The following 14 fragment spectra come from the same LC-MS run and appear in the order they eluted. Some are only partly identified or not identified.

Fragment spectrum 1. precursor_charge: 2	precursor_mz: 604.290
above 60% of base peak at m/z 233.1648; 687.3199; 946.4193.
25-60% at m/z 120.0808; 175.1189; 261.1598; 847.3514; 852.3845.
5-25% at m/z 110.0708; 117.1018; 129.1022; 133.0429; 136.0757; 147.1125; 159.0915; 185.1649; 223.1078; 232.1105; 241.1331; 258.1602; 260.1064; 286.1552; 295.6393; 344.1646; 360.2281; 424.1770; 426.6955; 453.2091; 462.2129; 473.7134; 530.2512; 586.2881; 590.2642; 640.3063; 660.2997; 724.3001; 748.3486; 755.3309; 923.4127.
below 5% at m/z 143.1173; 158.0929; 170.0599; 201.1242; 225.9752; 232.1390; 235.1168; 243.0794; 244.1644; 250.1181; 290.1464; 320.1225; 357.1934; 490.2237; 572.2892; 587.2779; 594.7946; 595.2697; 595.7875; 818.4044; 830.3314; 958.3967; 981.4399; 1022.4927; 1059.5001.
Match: FIVC(cam)PHYDR as its M+1 isotope
Match confidence: 99%
Ions assigned:
110.0708: H immonium
120.0808: F immonium
133.0429: C(cam) immonium
136.0757: Y immonium
158.0929: y1-NH3+
175.1189: y1+
232.1105: internal VC(cam)-CO
233.1648: a2+
235.1168: internal PH
260.1064: internal VC(cam)
261.1598: b2+
290.1464: y2+
295.6393: y4++
344.1646: y5++
360.2281: b3+
424.1770: y6++
453.2091: y3+
473.7134: y7++
530.2512: y8++
590.2642: y4+
687.3199: y5+
830.3314: y6-NH3+
847.3514: y6+
946.4193: y7+
1059.5001: y8+

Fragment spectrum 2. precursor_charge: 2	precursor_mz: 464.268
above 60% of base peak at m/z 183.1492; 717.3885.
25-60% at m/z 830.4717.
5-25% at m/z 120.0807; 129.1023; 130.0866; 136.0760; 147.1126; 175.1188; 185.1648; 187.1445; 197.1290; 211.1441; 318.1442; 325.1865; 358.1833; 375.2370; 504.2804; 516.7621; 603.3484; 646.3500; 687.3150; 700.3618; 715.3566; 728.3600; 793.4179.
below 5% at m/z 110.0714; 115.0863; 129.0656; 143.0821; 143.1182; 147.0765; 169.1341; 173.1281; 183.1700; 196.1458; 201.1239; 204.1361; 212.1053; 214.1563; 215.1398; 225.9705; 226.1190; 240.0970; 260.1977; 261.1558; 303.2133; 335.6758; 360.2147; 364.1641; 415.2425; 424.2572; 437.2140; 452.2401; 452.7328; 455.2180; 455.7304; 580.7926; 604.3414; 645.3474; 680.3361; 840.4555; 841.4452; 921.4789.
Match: PINVELSR
Match confidence: 99%
Ions assigned:
173.1281: internal LS-CO
175.1188: y1+
183.1492: a2+
201.1239: internal LS
211.1441: b2+
325.1865: b3+
375.2370: y3+
424.2572: b4+
504.2804: y4+
603.3484: y5+
700.3618: y6-NH3+
717.3885: y6+
830.4717: y7+

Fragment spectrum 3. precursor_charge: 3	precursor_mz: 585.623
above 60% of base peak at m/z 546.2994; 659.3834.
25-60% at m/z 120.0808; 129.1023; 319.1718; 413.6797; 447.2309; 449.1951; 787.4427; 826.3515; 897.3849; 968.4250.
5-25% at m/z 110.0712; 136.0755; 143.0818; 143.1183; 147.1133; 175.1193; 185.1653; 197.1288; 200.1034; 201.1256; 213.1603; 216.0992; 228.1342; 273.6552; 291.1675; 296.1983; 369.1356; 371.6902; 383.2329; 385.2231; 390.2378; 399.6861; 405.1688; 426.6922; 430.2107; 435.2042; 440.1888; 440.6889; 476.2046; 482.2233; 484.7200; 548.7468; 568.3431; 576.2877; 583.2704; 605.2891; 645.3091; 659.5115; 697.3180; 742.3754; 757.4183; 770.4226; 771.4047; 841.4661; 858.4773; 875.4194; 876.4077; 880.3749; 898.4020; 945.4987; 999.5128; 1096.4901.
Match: AC(cam)HLTNEAAQLVQGSR
Match confidence: 99%
Ions assigned:
110.0712: H immonium
143.0818: internal AA
175.1193: y1+
185.1653: internal LV-CO
200.1034: internal AQ
213.1603: internal LV
216.0992: internal TN
228.1342: internal VQ
273.6552: y5++
319.1718: y3+
369.1356: b3+
385.2231: y7-H2O++
405.1688: b7-NH3++
413.6797: b7++
430.2107: y4-NH3+
440.1888: b8-H2O++
440.6889: b8-NH3++
447.2309: y4+
449.1951: b8++
476.2046: b9-NH3++
482.2233: b4+
484.7200: b9++
546.2994: y5+
548.7468: b10++
583.2704: b5+
605.2891: b11++
659.3834: y6+
697.3180: b6+
770.4226: y7-NH3+
787.4427: y7+
826.3515: b7+
841.4661: y8-NH3+
858.4773: y8+
880.3749: b8-NH3+
897.3849: b8+
968.4250: b9+
1096.4901: b10+

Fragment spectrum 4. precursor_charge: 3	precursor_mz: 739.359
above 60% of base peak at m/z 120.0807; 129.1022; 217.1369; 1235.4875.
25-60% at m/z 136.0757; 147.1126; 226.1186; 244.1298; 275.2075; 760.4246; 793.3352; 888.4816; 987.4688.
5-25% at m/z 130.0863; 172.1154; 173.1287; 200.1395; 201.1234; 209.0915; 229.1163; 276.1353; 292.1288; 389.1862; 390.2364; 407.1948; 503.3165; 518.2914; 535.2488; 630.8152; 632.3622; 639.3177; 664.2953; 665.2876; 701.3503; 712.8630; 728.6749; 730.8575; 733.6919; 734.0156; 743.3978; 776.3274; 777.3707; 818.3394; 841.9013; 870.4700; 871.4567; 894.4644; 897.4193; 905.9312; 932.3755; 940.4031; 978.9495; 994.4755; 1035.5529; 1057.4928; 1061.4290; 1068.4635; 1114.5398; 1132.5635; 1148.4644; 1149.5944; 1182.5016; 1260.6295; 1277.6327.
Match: KADEDHFREQQALNESVAK as its M+1 isotope
Match confidence: 35%
Ions assigned:
120.0807: F immonium
129.1022: y1-H2O+
130.0863: y1-NH3+
147.1126: y1+
200.1395: b2+
201.1234: y2-NH3+
743.3978: y7-NH3+
760.4246: y7+
841.9013: b14++
897.4193: b15-H2O++

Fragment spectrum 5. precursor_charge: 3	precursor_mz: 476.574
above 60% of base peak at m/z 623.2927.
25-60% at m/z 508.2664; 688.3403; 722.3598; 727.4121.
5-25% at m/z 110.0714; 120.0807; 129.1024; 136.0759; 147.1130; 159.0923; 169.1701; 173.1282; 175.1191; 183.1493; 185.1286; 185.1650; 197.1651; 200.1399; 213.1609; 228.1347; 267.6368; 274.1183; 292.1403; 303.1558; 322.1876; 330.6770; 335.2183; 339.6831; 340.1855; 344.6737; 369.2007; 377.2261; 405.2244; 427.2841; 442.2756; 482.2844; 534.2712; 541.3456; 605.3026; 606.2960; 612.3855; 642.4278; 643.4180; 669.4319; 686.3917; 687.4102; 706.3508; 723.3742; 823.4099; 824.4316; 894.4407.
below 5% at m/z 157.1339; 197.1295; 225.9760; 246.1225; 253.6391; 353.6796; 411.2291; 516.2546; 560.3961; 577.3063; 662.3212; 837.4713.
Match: PGHLEATVDWFR
Match confidence: 99%
Ions assigned:
110.0714: H immonium
120.0807: F immonium
159.0923: W immonium
175.1191: y1+
246.1225: y3-NH3++
267.6368: b5++
292.1403: b3+
303.1558: b6++
322.1876: y2+
344.6737: b7-H2O++
353.6796: b7++
405.2244: b4+
508.2664: y3+
516.2546: b5-H2O+
534.2712: b5+
577.3063: a6+
605.3026: b6+
623.2927: y4+
688.3403: b7-H2O+
706.3508: b7+
722.3598: y5+
823.4099: y6+
894.4407: y7+

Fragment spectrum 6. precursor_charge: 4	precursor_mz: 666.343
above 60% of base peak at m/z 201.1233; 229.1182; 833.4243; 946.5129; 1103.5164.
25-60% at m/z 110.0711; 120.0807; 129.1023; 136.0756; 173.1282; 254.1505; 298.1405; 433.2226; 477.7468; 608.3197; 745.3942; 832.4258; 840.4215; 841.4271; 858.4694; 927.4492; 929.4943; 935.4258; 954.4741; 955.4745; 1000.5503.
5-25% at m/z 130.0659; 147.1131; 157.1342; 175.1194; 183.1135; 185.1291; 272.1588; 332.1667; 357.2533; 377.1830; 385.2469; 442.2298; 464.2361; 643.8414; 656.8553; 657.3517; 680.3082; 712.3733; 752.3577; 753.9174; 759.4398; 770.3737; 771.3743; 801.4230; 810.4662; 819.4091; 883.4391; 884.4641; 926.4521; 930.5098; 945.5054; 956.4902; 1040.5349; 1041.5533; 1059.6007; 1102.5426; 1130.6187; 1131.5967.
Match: KLPWWVYSDAEAPTEEPVRPYK as its M+1 isotope
Match confidence: 60%
Ions assigned:
129.1023: y1-H2O+
136.0756: Y immonium
147.1131: y1+
608.3197: y10++
643.8414: y11++
759.4398: y6+
810.4662: b6+
926.4521: y16++
956.4902: b7-NH3+

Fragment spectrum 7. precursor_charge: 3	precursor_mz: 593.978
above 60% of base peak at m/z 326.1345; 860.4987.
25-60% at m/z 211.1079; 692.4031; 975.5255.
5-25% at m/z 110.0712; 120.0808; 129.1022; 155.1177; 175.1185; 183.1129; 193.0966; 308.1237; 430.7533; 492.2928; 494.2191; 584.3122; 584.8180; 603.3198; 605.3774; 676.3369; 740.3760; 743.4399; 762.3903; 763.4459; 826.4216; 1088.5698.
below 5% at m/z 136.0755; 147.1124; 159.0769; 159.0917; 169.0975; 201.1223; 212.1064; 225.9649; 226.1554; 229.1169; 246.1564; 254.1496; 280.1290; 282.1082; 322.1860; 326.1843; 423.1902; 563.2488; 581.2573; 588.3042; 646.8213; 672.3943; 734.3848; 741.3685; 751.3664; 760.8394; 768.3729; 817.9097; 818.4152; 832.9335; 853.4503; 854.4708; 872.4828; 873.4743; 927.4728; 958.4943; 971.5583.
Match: KQELEE(cam)ILHDLEAR
Match confidence: 15%
Close rivals: KQELE(cam)EILHDLEAR 15%; KQE(cam)LEEILHDLEAR 10%
Ions assigned (top candidate):
110.0712: H immonium
120.0808: b2-H2O++
175.1185: y1+
246.1564: y2+
588.3042: precursor-NH3+++
603.3198: y5+
646.8213: b10++
740.3760: y6+
762.3903: y12++
817.9097: y13-NH3++
818.4152: y13-NH3++ isotope
826.4216: y13++
853.4503: y7+
927.4728: b7+

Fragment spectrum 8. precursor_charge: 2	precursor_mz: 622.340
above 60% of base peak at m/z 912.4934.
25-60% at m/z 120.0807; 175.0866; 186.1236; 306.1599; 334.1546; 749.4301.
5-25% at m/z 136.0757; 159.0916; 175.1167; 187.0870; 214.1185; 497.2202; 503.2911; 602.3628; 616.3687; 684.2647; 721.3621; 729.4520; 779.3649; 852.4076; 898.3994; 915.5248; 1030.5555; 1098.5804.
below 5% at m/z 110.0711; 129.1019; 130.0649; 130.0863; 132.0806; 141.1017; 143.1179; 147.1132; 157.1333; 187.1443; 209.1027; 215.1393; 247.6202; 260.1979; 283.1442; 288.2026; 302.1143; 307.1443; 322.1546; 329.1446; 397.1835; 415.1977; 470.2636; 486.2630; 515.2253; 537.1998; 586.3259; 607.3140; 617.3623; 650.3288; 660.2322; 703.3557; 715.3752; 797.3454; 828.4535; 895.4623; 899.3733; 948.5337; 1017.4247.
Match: (cam)-GVDWILNEIK
Match confidence: 70%
Ions assigned:
129.1019: y1-H2O+
130.0863: y1-NH3+
147.1132: y1+
159.0916: W immonium
186.1236: a2+
214.1185: b2+
260.1979: y2+
329.1446: b3+
415.1977: internal DWI
470.2636: internal ILNE
486.2630: y4-NH3+
497.2202: b4-H2O+
503.2911: y4+
515.2253: b4+
616.3687: y5+
729.4520: y6+
915.5248: y7+
1030.5555: y8+

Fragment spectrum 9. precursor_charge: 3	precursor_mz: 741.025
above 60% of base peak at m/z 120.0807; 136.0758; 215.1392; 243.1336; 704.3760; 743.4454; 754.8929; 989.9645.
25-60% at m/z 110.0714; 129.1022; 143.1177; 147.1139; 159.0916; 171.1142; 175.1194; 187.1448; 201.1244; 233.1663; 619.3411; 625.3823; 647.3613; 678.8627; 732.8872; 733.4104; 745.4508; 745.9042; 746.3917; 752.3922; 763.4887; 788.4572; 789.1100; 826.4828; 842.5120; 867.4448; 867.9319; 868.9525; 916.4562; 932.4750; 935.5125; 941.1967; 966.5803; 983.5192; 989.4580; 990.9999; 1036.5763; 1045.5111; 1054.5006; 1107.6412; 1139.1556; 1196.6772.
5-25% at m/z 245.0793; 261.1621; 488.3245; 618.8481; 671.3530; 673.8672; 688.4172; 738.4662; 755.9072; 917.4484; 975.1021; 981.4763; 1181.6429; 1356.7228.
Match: IEDETEFC(cam)TEDLLHTVLR as its M+1 isotope
Match confidence: 99%
Ions assigned:
110.0714: H immonium
120.0807: F immonium
175.1194: y1+
215.1392: a2+
243.1336: b2+
488.3245: y4+
625.3823: y5+
678.8627: y11++
738.4662: y6+
752.3922: y12++
867.4448: y14++
966.5803: y8+
989.4580: y16++
989.9645: y16++ isotope
1196.6772: y10+
1356.7228: y11+

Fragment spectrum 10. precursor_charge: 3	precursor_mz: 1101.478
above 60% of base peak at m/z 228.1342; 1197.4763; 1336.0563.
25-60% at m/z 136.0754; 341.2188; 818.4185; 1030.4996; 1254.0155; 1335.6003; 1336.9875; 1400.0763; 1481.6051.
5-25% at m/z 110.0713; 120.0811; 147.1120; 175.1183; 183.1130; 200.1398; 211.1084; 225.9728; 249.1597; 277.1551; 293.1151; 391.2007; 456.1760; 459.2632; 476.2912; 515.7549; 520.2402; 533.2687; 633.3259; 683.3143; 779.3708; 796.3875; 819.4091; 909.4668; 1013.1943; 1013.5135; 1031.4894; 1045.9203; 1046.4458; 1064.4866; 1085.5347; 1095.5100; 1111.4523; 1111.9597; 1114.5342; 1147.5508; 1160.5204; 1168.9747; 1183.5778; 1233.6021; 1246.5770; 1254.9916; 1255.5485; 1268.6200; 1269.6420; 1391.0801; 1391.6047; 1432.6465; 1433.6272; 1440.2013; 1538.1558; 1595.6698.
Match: INLYEYIGDMYTQEDGESEPDWVQTER and a sodium ion in place of a proton (+21.982 Da), position not fixed by the fragments
Match confidence: 90%
Ions assigned:
136.0754: Y immonium
175.1183: y1+
200.1398: a2+
211.1084: b2-NH3+
228.1342: b2+
249.1597: internal LY-CO
277.1551: internal LY
293.1151: internal YE
341.2188: b3+
391.2007: internal NLY
456.1760: internal YEY
515.7549: y8++
520.2402: internal NLYE
533.2687: y4+
633.3259: b5+
779.3708: b6-NH3+
796.3875: b6+
818.4185: y6+
909.4668: b7+
1030.4996: y8+
1045.9203: y17++
1064.4866: b9-NH3+
1111.4523: y18++
1111.9597: y18++ isotope
1168.9747: y19++
1197.4763: y20++
1246.5770: y10+
1254.0155: y21++
1391.0801: y23-H2O++
1400.0763: y23++
1432.6465: y12+
1481.6051: y24++
1538.1558: y25++

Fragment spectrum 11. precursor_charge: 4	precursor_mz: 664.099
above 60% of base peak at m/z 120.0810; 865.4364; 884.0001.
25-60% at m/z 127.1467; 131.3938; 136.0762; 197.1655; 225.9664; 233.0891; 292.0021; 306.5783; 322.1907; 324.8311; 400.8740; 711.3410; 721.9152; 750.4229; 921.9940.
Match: DQFLHHIDLHLVFNLVGSSSAFR as its M+1 isotope
Match confidence: 60%
Ions assigned:
120.0810: F immonium
322.1907: y2+
711.3410: y7+
865.4364: b14++
921.9940: b15++

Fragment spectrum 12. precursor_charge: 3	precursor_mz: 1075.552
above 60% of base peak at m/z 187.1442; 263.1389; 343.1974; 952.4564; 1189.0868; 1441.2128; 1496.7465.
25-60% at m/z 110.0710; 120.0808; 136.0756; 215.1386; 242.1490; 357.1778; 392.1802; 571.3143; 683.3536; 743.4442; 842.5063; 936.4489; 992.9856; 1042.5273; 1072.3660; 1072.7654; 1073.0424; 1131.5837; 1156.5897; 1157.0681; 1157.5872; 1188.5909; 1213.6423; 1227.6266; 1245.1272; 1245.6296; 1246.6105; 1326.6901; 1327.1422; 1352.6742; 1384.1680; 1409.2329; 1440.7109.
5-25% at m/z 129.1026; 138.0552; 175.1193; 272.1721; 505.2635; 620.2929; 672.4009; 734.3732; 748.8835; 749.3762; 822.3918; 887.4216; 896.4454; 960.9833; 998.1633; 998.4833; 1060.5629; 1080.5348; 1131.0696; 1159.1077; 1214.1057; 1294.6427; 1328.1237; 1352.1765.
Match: TLQLDYIDLYIVEM(ox)PTAFKPGDTFYPR as its M+2 isotope
Match confidence: 90%
Ions assigned:
120.0808: F immonium
136.0756: Y immonium
175.1193: y1+
187.1442: a2+
215.1386: b2+
242.1490: internal LQ
272.1721: y2+
343.1974: b3+
357.1778: internal QLD
392.1802: internal LDY
505.2635: internal LDYI
571.3143: b5+
683.3536: y5+
734.3732: b6+
748.8835: y13++
822.3918: y14++
936.4489: y16++
952.4564: y8+
992.9856: y17++
1080.5348: y9+
1131.0696: y19++
1156.5897: y20-CH4SO++
1188.5909: y20++
1189.0868: y20++ isotope
1227.6266: y10+
1245.1272: y21++
1245.6296: y21++ isotope
1352.1765: y23-CH4SO++
1352.6742: y23-CH4SO++ isotope
1384.1680: y23++
1440.7109: y24++
1441.2128: y24++ isotope
1496.7465: y13+

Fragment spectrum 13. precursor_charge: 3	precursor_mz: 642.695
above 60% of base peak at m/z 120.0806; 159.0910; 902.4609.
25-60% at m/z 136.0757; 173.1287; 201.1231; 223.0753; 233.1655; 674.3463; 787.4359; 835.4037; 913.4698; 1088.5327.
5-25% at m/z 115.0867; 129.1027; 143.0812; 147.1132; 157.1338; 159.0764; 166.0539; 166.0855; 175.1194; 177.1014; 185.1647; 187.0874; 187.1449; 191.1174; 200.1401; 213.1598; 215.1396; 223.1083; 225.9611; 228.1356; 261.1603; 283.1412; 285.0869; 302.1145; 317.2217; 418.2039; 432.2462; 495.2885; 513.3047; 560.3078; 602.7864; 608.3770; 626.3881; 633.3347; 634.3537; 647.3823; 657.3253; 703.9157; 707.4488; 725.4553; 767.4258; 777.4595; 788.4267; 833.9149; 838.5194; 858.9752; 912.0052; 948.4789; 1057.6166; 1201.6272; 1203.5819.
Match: AALGTVLVLWDINQDGLK
Match confidence: 99%
Ions assigned:
115.0867: a2+
129.1027: y1-H2O+
143.0812: b2+
147.1132: y1+
159.0910: W immonium
317.2217: y3+
432.2462: y4+
495.2885: b6-H2O+
513.3047: b6+
560.3078: y5+
608.3770: b7-H2O+
626.3881: b7+
657.3253: y6-NH3+
674.3463: y6+
707.4488: b8-H2O+
725.4553: b8+
787.4359: y7+
902.4609: y8+
1088.5327: y9+
1201.6272: y10+

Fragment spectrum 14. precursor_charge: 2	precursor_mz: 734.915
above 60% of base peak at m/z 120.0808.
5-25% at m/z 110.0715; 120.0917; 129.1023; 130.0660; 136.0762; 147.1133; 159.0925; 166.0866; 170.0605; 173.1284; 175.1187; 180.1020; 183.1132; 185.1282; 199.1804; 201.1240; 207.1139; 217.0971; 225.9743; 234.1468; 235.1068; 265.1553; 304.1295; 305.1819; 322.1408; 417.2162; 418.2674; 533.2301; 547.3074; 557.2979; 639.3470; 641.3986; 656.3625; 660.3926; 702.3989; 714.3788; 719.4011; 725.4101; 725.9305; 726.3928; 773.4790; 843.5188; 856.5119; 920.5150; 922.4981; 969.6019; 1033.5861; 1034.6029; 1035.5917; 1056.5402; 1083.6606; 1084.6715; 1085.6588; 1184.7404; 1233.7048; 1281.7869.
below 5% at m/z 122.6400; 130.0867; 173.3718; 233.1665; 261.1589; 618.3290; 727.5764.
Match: FSSLLM(ox)LLELASK as its M+1 isotope
Match confidence: 99%
Ions assigned:
120.0808: F immonium
129.1023: y1-H2O+
130.0867: y1-NH3+
147.1133: y1+
173.1284: internal SL-CO
183.1132: internal SL-H2O
185.1282: internal LA
201.1240: internal SL
207.1139: a2+
217.0971: b2-H2O+
234.1468: y2+
235.1068: b2+
304.1295: b3-H2O+
305.1819: y3+
322.1408: b3+
417.2162: b4-H2O+
418.2674: y4+
547.3074: y5+
660.3926: y6+
725.4101: precursor-H2O++
773.4790: y7+
856.5119: y8-CH4SO+
920.5150: y8+
969.6019: y9-CH4SO+
1033.5861: y9+
1233.7048: y11+

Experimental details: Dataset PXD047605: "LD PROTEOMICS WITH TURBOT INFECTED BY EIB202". Sample organism: Scophthalmus maximus. Liver homogenised in sucrose buffer, lipid droplets purified by ultracentrifugation and washing, proteins extracted; 4D label-free LC-MS/MS on Q Exactive HF. Conditions of this sample: material: liver lipid droplets; time: 48 hours post-injection; treatment: PBS injection (control). The protein sample was treated with trypsin for digestion. MS2 spectra: HCD, acquired on Q Exactive HF.